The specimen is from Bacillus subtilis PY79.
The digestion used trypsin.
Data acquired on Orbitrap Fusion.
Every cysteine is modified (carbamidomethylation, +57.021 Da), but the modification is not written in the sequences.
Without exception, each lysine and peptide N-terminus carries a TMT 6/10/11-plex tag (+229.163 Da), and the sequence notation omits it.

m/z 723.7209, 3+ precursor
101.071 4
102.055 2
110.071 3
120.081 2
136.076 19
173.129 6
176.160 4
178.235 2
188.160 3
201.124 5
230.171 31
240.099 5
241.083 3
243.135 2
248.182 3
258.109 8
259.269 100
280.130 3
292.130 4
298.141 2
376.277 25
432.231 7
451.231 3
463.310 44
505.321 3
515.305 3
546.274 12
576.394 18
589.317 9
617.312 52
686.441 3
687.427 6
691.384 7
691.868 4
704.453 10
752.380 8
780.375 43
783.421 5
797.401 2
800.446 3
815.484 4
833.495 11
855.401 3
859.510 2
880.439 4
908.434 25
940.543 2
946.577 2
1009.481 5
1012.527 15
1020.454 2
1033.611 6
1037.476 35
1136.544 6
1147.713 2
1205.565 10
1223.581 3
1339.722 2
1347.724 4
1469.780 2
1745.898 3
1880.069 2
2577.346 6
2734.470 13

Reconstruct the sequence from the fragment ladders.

Charge 3+ and m/z 723.7209 put the neutral mass of the precursor at 2168.141 Da.

y series, reading in from the C-terminus, initial value water plus a proton (19.018):
y1 376.277: +357.259 = K(+229.16)
y2 463.310: +87.033 = S
y3 576.394: +113.084 = L/I
y4 704.453: +128.059 = Q
y5 833.495: +129.042 = E
y6 946.577: +113.082 = L/I
y7 1033.611: +87.034 = S
Difference between MH+ and the last y ion: 1135.54 = residues not identified by this step

With a proton (1.007) as the starting point, the b ladder from the N-terminus reads:
b2 432.231: +431.224 = a mass that would fit A + M, or D + S, after taking off the terminal +229.16
b3 546.274: +114.043 = N
b4 617.312: +71.038 = A
b5 780.375: +163.063 = Y
b6 908.434: +128.059 = Q
b7 1037.476: +129.042 = E
b8 1136.544: +99.068 = V
b9 1223.581: +87.037 = S

Partial sequence: <431.224>NAYQEVSLEQLSK. I and L are not distinguished.

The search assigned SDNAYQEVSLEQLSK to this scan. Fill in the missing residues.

431.224 = [TMT6plex]-SD (calculated 431.222)
Peptide mass: 2168.137 Da (calculated).

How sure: 99%
Interpreted peaks: 617.312 is b4, 463.310 is y2, 780.375 is b5, 1037.476 is b7, 230.171 is intact tag, 908.434 is b6, 376.277 is y1, 136.076 is imm. Y, 576.394 is y3, 546.274 is b3, 833.495 is y5, 704.453 is y4, 1205.565 is b9-H2O, 589.317 is a4, 752.380 is a5, 258.109 is int QE, 432.231 is b2, 1136.544 is b8, 1033.611 is y7, 687.427 is y4-NH3, 173.129 is int SL-CO, 240.099 is int QE-H2O, 201.124 is int SL, 1009.481 is a7, 292.130 is int YQ, 815.484 is y5-H2O, 880.439 is a6, 101.071 is imm. Q, 686.441 is y4-H2O, 1223.581 is b9, 946.577 is y6, 102.055 is imm. E, 243.135 is int LE, 1020.454 is b7-NH3
Another precursor seems to contribute: GVEERPDGVTVTFEVKGEEK, charge 4, m/z 723.91; its peaks: 505.321 is y2, 515.305 is b3, 691.384 is y4, 800.446 is b5, 1012.527 is b7, 1147.713 is y6, 1469.780 is b12, 1745.898 is b14